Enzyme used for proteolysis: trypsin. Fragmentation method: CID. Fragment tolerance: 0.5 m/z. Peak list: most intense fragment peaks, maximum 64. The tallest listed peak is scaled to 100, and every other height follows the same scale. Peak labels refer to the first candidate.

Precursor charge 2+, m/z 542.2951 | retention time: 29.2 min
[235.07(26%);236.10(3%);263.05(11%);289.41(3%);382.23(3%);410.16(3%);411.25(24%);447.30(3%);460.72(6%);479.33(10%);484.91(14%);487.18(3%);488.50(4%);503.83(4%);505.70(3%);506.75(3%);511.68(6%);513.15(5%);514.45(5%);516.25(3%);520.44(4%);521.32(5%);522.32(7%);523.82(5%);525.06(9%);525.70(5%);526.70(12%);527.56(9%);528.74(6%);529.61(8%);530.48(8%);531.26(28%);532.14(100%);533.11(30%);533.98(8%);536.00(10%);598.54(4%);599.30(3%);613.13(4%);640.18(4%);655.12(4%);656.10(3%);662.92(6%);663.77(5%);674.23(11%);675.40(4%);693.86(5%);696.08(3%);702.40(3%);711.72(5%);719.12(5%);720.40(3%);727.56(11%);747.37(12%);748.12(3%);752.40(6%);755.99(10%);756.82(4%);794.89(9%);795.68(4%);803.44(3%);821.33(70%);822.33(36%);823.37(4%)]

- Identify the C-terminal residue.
  K (lysine).

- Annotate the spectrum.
  235.07 [a2], 263.05 [b2], 382.23 [a3], 410.16 [b3], 411.25 [y7++], 674.23 [y6], 675.40 [y6 isotope], 752.40 [b6], 803.44 [y7-H2O], 821.33 [y7], 822.33 [y7 isotope]

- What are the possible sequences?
  YVFENVGKK
Confidence: very likely
Other candidates: none close

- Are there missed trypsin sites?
  Missed after K8; count 1.